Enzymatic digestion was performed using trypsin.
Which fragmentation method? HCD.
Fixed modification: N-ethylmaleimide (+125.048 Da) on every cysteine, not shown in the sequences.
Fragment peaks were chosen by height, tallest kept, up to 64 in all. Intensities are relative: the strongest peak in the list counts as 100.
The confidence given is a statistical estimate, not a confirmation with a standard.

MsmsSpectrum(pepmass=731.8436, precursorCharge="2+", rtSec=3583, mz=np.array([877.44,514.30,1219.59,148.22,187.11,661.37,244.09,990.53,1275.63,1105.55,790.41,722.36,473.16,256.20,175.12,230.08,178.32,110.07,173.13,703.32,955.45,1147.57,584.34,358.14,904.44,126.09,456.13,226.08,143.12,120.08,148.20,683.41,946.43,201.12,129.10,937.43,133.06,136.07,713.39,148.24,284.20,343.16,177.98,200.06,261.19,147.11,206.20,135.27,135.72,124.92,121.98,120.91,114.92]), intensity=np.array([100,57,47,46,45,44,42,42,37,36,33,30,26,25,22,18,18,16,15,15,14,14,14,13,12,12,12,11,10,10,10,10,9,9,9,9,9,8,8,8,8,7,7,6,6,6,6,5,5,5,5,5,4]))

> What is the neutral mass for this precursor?
That works out to 1461.673 Da: (m/z − 1.00728) × 2.

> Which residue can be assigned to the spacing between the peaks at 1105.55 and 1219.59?
Difference 114.04, in line with asparagine (N) (residue mass 114.04).

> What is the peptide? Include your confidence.
DQNDLSEFPIER [99%]

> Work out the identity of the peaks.
y7 877.44; y4 514.30; y10 1219.59; y5 661.37; b2 244.09; y8 990.53; y9 1105.55; y6 790.41; b4 473.16; y1 175.12; internal ND 230.08; internal LS-CO 173.13; b3 358.14; b4-NH3 456.13; b2-H2O 226.08; immonium F 120.08; internal LS 201.12; internal NDL 343.16

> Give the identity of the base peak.
m/z 877.44 is identified as y7, representing the last 7 residues (SEFPIER), charge 1+.

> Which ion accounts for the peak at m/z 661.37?
m/z 661.37 = y5; the last 5 residues (FPIER), charge 1+.

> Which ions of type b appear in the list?
b2, b3 and b4.